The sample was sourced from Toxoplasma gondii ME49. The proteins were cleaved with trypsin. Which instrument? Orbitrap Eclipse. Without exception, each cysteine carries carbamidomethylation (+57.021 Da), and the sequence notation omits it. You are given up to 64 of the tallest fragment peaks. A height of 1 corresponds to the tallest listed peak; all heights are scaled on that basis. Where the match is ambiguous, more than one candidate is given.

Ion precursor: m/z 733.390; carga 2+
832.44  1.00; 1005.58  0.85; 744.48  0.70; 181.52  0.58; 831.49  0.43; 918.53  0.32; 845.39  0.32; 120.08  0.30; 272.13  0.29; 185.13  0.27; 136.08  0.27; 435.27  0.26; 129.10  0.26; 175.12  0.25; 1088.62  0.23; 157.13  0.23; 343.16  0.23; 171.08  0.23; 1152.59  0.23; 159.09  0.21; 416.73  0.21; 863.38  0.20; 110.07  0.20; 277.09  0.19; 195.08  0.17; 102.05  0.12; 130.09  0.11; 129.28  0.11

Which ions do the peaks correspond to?
175.12 y1 +R; 435.27 y3 +FL; 744.48 y6 +PLV; 918.53 y8 +SS; 1005.58 y9 +S; 1152.59 y10 +M(ox); 185.13 b2 +AL; 157.13 a2; 272.13 internal-SSP; 102.05 Imm-E; 120.08 Imm-F

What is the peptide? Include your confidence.
ALEM(ox)SSSPLVFLR (prob. 99%)